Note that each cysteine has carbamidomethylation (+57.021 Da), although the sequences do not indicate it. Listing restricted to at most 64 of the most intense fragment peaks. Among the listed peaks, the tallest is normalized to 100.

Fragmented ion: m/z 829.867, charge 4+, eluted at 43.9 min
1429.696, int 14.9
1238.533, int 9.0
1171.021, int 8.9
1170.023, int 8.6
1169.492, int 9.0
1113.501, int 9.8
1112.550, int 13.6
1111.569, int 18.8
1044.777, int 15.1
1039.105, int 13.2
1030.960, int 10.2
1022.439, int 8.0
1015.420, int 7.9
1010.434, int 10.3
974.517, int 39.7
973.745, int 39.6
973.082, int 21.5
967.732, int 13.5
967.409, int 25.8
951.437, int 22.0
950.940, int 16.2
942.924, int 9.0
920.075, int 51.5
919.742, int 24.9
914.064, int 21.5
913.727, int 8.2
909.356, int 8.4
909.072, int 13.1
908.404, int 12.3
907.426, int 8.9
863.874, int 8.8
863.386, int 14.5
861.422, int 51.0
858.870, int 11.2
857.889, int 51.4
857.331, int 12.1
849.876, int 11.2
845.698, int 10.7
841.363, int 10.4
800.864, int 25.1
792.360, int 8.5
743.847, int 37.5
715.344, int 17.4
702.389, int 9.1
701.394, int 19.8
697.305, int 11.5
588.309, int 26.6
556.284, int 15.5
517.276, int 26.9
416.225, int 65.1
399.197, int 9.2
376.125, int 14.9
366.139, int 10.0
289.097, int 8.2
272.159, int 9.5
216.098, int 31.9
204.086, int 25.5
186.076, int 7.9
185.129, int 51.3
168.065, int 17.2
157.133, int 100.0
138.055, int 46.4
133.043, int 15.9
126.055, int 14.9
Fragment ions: 416.23 y(4)+ | 517.28 y(5)+ | 588.31 y(6)+ | 701.39 y(7)+ | 861.42 y(8)+ | 974.52 y(9)+ | 1111.57 y(10)+ | 556.28 y(10)++ | 715.34 y(13)++ | 743.85 y(14)++ | 800.86 y(15)++ | 857.89 y(16)++ | 907.43 y(17)++ | 950.94 y(18)++ | 1030.96 y(19)++ | 1169.49 y(21)++ | 919.74 y(25)+++ | 973.08 y(26)+++ | 1044.78 y(28)+++ | 185.13 b(2)+ | 272.16 b(3)+ | 858.87 b(15)++ | 967.73 b(26)+++ | 399.20 y(4)-NH3+ | 792.36 y(15)-NH3++ | 1022.44 y(19)-NH3++ | 1238.53 b(11)-H2O+ | 157.13 a(2)+ | 216.10 int. SQ | 289.10 int. QC | 376.13 int. SQC | 697.31 int. PQGHNY | 133.04 Imm-C(cam) | 920.08 y(25)+++ M+1 | 951.44 y(18)++ M+1
Peptide matches:
1. ALSQCPQGHNYCSVNNGGCTHLCLATPGSR, very strong, 99%
Molecular formula: C133H210N46O46S4; Matched intensity: 67%; Backbone bonds with an ion: 19 of 29; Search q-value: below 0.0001; Protein: Nidogen-1 (NID1, P14543); Taxon: Homo sapiens; Neutral mass: 3315.439 Da; Cleavage: one end was not made by the enzyme

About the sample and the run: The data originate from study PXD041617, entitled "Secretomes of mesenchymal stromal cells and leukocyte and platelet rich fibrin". The analysed material came from Homo sapiens. The sample: material: L-PRF conditioned medium; extract: conditioned medium, 3 kDa ultrafiltration. The digest was prepared with trypsin. Measured on LTQ Orbitrap Elite (HCD).